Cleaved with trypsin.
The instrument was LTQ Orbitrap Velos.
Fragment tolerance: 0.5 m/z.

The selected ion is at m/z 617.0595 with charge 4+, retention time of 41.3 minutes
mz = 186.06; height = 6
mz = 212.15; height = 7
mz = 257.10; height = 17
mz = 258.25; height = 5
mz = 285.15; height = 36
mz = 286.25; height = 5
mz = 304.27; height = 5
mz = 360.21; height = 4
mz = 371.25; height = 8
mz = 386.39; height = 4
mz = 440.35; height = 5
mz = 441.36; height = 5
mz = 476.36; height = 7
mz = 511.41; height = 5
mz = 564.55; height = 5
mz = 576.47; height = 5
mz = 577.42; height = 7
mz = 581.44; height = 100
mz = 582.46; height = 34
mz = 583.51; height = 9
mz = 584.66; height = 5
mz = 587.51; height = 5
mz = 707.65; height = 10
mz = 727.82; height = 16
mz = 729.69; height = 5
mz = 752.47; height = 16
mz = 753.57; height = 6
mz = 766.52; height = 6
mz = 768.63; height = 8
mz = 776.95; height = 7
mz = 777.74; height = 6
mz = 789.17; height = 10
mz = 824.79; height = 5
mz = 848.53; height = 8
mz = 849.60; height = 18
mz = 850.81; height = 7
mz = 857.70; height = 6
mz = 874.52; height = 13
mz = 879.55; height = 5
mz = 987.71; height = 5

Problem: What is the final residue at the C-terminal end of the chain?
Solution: R, arginine.

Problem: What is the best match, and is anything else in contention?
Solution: {"HFPEAGIHYADSTTGDGKPLPVR": "secure, 99%"}

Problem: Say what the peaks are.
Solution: 581.44 y5, 285.15 b2, 582.46 y5 13C, 257.10 a2 or y2-NH3, 752.47 b7, 727.82 y21^3+, 707.65 y14^2+, 789.17 y15^2+, 848.53 y16-H2O^2+, 371.25 y3, 766.52 y7, 857.70 y16^2+, 753.57 b7 13C, 511.41 b4

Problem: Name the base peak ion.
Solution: Peak m/z 581.44 -> y5: the last 5 residues (PLPVR), charge 1+.

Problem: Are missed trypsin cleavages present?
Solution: Zero.

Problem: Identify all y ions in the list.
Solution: y3, y5, y7, y14, y15, y16 and y21.